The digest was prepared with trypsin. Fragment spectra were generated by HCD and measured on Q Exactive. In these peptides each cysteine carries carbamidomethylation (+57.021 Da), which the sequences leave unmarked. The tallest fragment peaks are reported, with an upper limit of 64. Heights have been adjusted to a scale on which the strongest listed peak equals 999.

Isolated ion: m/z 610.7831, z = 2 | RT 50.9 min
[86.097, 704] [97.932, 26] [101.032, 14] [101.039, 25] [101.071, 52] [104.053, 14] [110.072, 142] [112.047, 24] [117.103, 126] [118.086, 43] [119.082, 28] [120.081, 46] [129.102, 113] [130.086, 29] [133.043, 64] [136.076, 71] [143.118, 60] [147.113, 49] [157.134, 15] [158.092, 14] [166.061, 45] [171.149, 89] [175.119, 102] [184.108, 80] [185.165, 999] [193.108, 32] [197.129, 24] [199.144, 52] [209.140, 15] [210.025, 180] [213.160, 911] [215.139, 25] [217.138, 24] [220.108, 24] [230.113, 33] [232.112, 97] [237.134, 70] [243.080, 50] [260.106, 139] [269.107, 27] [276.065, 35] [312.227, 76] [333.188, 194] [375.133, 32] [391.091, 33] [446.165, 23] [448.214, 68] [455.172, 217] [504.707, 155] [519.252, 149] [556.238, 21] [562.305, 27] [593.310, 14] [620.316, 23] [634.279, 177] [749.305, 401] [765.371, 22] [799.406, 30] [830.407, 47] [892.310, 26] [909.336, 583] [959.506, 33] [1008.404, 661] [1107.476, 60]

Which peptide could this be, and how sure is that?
{"IVVCDDADSAR": 0.99}

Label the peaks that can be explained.
ion	m/z
a2	185.165
b2	213.160
imm(L/I)	86.097
y9	1008.404
y8	909.336
y7	749.305
y8++	455.172
y3	333.188
y6	634.279
y9++	504.707
y5	519.252
internal-VC	260.106
y1	175.119
internal-VC-CO	232.112
internal-VV-CO	171.149
b3	312.227
y4	448.214
imm(C(cam))	133.043
y10	1107.476
internal-VV	199.144
internal-CD	276.065
internal-CDD	391.091
internal-VCD	375.133
y8-NH3	892.310
y8-H2O++	446.165
y1-NH3	158.092

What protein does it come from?
Uncharacterized protein (NEMVEDRAFT_v1g245614, A7SJ78), residues 286 to 296; number of other genes with the same peptide: 1.